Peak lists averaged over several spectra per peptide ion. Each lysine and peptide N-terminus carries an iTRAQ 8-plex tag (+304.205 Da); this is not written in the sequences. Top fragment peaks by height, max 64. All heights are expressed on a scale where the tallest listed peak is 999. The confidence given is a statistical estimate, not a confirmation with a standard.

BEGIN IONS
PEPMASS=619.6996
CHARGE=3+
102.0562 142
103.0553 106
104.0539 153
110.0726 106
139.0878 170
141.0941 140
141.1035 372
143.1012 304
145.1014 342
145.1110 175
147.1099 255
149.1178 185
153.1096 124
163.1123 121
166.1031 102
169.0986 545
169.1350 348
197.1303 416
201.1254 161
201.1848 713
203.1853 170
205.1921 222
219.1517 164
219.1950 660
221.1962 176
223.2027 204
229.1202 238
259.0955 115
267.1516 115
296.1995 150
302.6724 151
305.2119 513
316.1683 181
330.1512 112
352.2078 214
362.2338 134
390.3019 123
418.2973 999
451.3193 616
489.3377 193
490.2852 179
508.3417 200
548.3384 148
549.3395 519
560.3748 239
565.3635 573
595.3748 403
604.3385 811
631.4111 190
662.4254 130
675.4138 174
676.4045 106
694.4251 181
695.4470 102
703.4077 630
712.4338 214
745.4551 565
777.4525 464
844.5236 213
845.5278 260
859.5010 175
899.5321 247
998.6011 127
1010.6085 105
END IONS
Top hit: GQNVPVVFFNK 99%
Modified residues: only the fixed ones
Calculated mass: 1856.0770 Da
Explained intensity: 27%
Bonds covered: 8 of 10
Order not shown by the fragments: Q2-N3, P5-V6
Fragment annotation: 296.1995 (internal VPV), 305.2119 (cleaved tag), 362.2338 (b1), 451.3193 (y1), 548.3384 (y2-17), 565.3635 (y2), 604.3385 (b3), 675.4138 (a4), 694.4251 (y3-18), 703.4077 (b4), 712.4338 (y3), 859.5010 (y4), 899.5321 (b6), 998.6011 (b7)

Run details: In terms of species, the sample is from Escherichia coli. The experiment used HCD for fragmentation.